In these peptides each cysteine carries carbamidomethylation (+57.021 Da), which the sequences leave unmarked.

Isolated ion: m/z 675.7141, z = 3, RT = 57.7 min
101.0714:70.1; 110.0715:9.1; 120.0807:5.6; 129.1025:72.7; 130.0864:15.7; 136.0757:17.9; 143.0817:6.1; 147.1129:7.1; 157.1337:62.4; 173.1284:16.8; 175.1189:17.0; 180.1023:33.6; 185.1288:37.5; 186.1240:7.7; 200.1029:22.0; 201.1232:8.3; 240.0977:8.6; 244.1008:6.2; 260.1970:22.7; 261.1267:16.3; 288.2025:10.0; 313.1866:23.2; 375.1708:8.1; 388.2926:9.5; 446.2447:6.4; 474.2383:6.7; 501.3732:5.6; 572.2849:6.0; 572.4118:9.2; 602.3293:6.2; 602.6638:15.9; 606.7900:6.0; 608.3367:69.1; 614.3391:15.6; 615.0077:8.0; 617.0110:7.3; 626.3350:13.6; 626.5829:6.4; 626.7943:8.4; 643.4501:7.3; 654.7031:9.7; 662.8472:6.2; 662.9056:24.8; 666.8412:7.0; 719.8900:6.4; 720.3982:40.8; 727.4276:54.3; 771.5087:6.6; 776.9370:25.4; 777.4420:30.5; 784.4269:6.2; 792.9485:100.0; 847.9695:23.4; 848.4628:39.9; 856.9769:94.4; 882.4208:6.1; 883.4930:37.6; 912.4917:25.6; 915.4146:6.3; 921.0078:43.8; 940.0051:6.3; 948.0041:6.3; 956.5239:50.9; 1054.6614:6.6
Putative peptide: LAQQMENRPSVQAALKLK
Estimated probability: 99%
Runners-up: none close
Mods: none
Explained intensity: 64%
Bonds covered: 14 of 17
Source protein: Chromatin target of PRMT1 protein (CHTOP, Q9Y3Y2)
Taxon: Homo sapiens
Fragment annotation:
m/z 101.07: imm Q
m/z 129.10: y1-H2O
m/z 130.09: y1-NH3
m/z 143.08: internal AA
m/z 147.11: y1
m/z 157.13: a2
m/z 185.13: b2
m/z 200.10: internal AQ
m/z 260.20: y2
m/z 313.19: b3
m/z 388.29: y3
m/z 501.37: y4
m/z 572.28: b5
m/z 572.41: y5
m/z 614.34: y16+++
m/z 643.45: y6
m/z 662.91: y12++
m/z 727.43: y13++
m/z 771.51: y7
m/z 784.43: y14-NH3++
m/z 792.95: y14++
m/z 847.97: y15-H2O++
m/z 848.46: y15-NH3++
m/z 856.98: y15++
m/z 912.49: y16-NH3++
m/z 921.01: y16++
m/z 948.00: y17-NH3++
m/z 956.52: y17++
m/z 1054.66: y10

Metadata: Species of origin: Homo sapiens. Proteolysis: trypsin. The fragments were produced by HCD.